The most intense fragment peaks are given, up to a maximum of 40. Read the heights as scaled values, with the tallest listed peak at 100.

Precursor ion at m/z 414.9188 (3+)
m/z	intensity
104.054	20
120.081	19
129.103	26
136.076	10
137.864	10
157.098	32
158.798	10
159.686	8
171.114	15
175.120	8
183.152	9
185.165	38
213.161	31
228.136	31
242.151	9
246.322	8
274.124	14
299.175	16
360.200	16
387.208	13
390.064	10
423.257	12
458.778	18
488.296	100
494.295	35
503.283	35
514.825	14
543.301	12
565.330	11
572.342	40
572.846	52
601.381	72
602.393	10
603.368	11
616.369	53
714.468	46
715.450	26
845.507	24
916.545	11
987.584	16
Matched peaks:
ion	m/z
y5	488.296
y6 +L	601.381
y7 +L	714.468
y8 +M	845.507
y8^2+	423.257
y9 +A	916.545
y9^2+	458.778
y10 +A	987.584
y10^2+	494.295
y12^2+ +GV	572.342
b2 +VG	157.098
a2	129.103
int(VA)	171.114
int(GVA)	228.136
int(VAA)	242.151
int(AAM)	274.124
int(GVAA)	299.175
int(AAML)	387.208
imm(M)	104.054
y12^2+ M+1	572.846
Ranked matches:
#1 VGVAAMLLGAGRK - firm, 99%
Elemental formula: C54H99N17O14S | Theoretical neutral mass: 1241.7278 Da | Precursor mass error: +5.4 ppm | Cleavages seen: 8 of 12 | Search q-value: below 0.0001 | Protein: Pyrimidine-nucleoside phosphorylase (DEACI_1291, A0A8S0W2D9) | Neutral mass: 1241.735 Da | Residues whose order the peaks leave open: G9-K13

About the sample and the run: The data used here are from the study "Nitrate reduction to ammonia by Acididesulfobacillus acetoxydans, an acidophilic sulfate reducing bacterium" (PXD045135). The origin of the sample is Acididesulfobacillus acetoxydans. Conditions of this sample: strain: DSM 29876; material: cells; medium: anoxic basal medium with glycerol and yeast extract; time: mid-exponential phase; treatment: nitrate as electron acceptor (20 mM nitrate). The protease used was trypsin. Recorded with HCD fragmentation (instrument: Orbitrap Exploris 480).